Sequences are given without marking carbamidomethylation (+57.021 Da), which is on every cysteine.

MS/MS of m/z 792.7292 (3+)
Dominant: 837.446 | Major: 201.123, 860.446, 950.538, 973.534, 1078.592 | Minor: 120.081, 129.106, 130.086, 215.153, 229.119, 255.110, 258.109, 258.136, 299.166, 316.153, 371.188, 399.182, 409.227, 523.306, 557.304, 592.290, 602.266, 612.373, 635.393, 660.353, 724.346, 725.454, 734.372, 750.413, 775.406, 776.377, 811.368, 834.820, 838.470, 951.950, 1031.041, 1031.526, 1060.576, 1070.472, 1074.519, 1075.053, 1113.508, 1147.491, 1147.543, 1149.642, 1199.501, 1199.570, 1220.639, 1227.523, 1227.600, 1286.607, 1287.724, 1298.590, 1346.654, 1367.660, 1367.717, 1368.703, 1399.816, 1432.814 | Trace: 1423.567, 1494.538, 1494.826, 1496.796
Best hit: DLSTSFDDKFAAQLSDLLYAR, confident
Chemical formula: C106H162N26O36 | Precursor mass error: +0.5 ppm | Share of listed intensity explained: 41% | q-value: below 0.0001 | Observed mass: 2375.166 Da | Order not shown by the fragments: D1-L2, T4-K9, F10-A11, Y19-R21
Peak annotations:
m/z 409.23: y3
m/z 635.39: y5
m/z 750.41: y6
m/z 837.45: y7
m/z 950.54: y8
m/z 1078.59: y9
m/z 1149.64: y10
m/z 1367.72: y12
m/z 1074.52: y19++
m/z 229.12: b2
m/z 316.15: b3
m/z 1298.59: b12
m/z 1060.58: y9-H2O
m/z 399.18: b4-H2O
m/z 201.12: a2
m/z 120.08: imm F
Further peaks fit a co-eluting peptide: NALSLLLDSAIANAAK/2 at m/z 792.95, with b6 612.37, b7 725.45, y9 860.45, y10 973.53, y14 1399.82

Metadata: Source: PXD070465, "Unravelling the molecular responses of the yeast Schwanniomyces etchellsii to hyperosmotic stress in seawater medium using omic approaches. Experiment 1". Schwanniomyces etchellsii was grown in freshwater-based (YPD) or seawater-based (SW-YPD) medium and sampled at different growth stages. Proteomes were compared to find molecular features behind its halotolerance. Recorded for this sample: organism: Schwanniomyces etchellsii; strain: CECT 11406; material: yeast cells. Digestion was done with trypsin. Measured on TripleTOF 6600+.